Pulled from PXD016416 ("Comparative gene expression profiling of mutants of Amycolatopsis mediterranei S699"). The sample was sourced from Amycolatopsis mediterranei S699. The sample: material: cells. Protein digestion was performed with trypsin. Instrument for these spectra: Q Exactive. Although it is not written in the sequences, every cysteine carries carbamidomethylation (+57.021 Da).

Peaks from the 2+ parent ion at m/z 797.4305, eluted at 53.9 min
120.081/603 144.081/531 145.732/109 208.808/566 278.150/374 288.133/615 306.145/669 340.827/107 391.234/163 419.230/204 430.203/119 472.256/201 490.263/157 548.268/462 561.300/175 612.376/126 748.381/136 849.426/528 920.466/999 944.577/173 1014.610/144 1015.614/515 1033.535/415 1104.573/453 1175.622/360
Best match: ASFLAAIATTVTQGDK
Confidence: very strong
PTMs: none
Chemical formula: C70H116N18O24
Precursor mass error: +3.4 ppm
Intensity explained: 73%
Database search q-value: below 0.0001
Protein match: Mce-associated membrane protein (RAM_03120, A0A9R0U619)
Position in protein: 142-157
Protein's organism: Amycolatopsis mediterranei
Assignments:
548.268: y5+
748.381: y7+
849.426: y8+
920.466: y9+
1033.535: y10+
1104.573: y11+
1175.622: y12+
306.145: b3+
419.230: b4+
490.263: b5+
561.300: b6+
288.133: b3-H2O+
472.256: b5-H2O+
278.150: a3+
391.234: a4+
120.081: imm. F